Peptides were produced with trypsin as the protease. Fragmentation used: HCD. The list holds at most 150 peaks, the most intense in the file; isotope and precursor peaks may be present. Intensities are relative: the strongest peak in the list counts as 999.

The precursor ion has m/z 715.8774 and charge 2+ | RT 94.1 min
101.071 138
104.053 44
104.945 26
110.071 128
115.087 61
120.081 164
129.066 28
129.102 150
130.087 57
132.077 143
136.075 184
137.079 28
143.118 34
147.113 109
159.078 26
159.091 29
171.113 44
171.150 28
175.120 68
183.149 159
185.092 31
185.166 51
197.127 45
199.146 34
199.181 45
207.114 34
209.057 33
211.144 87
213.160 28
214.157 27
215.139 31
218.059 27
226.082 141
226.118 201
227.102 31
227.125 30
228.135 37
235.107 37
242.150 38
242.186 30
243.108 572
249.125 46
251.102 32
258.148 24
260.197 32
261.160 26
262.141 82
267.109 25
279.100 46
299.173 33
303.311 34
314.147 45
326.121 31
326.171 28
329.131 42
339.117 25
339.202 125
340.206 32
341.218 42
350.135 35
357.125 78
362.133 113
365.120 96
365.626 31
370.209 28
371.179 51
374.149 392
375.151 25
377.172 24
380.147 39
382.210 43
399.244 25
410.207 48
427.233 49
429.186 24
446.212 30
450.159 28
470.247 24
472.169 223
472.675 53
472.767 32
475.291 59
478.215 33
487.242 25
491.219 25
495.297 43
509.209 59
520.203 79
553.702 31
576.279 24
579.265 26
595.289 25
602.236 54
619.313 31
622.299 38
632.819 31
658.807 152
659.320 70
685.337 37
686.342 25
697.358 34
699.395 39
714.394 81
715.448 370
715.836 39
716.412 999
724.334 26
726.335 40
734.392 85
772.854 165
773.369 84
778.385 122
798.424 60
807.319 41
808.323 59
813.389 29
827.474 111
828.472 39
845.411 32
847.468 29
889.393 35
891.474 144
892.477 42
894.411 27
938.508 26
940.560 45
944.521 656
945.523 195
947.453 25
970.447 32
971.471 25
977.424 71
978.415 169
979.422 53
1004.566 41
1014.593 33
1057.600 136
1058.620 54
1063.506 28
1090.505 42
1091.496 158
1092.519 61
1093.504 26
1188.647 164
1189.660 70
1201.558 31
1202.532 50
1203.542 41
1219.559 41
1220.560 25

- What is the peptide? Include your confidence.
  NQMLPIC(+57.02)VSQLK
Est. probability: 0.99
Other possibilities: none in contention

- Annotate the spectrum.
  101.071 immonium Q
104.053 immonium M
129.102 y1-H2O
130.087 y1-NH3
147.113 y1
226.082 b2-NH3
242.186 y2-H2O
243.108 b2
260.197 y2
357.125 b3-NH3
374.149 b3
375.151 b3+i
472.767 y8²⁺
475.291 y4
685.337 internal PIC(+57.02)VSQ
686.342 internal PIC(+57.02)VSQ+i
697.358 b6
734.392 y6
847.468 y7
944.521 y8
945.523 y8+i
1057.600 y9
1188.647 y10
1189.660 y10+i

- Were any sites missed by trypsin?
  The peptide contains none.

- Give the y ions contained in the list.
  y1, y2, y4, y6, y7, y8, y9 and y10.

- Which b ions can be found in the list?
  b2, b3 and b6.